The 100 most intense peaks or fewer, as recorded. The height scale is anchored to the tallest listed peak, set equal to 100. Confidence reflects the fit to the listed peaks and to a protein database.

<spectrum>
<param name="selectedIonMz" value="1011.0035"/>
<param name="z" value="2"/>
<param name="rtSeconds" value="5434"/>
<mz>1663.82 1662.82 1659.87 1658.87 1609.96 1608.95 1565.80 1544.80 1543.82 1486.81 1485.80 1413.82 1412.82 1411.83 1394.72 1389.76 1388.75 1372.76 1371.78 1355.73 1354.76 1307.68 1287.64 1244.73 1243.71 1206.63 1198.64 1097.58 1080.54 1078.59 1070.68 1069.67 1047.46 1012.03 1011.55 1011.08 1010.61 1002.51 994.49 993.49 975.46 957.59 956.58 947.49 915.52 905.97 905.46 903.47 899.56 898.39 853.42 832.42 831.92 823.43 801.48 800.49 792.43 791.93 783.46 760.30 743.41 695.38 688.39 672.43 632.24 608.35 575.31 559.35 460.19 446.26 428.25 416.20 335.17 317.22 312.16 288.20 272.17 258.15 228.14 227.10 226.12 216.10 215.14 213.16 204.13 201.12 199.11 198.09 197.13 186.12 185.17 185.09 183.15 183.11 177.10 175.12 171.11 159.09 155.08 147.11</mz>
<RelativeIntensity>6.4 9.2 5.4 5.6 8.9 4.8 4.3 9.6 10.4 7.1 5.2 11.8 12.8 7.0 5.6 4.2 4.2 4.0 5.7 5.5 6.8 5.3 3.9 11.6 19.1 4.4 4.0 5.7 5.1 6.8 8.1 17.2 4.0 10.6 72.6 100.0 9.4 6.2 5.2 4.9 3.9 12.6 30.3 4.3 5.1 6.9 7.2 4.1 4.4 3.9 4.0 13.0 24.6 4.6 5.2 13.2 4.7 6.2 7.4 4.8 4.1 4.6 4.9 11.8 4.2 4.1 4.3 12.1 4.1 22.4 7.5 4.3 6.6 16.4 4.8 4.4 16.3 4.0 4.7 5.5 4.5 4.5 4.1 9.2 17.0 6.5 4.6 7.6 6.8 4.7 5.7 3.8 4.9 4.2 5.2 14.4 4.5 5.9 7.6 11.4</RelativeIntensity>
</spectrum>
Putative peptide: GTGFDGDQC(+71.04)LGVQLLELGK (90%)
Modifications: propionamide on C9 | Elemental formula: C87H141N23O30S | Matched intensity: 30% | Taxon: Homo sapiens | Observed mass: 2019.992 Da
Peak assignments: 147.11 (y1); 204.13 (y2); 317.22 (y3); 446.26 (y4); 559.35 (y5); 672.43 (y6); 800.49 (y7); 899.56 (y8); 956.58 (y9); 1069.67 (y10); 1243.71 (y11); 1371.78 (y12); 1486.81 (y13); 1543.82 (y14); 903.47 (y16(2+)); 216.10 (b3); 186.12 (y2-H2O); 428.25 (y4-H2O); 783.46 (y7-NH3); 1354.76 (y12-NH3); 198.09 (b3-H2O); 460.19 (b5-H2O); 632.24 (b7-H2O); 760.30 (b8-H2O); 416.20 (internal-QC(+71.04)L); 957.59 (y9 isotope)

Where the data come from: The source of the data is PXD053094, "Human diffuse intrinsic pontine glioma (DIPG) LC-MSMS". Material from Homo sapiens was analysed. Whole-cell lysates of DIPG cells immunoprecipitated with anti-Flag affinity gel, eluates run on SDS-PAGE, Coomassie-stained bands excised, in-gel digested and analysed by LC-MS/MS on a Q Exactive HF; database search against human UniProt at 1% FDR. The sample: material: anti-Flag immunoprecipitate from whole-cell lysate; extract: Flag affinity pull-down, SDS-PAGE gel bands. Digestion enzyme: trypsin. Which instrument and fragmentation? Q Exactive HF and HCD.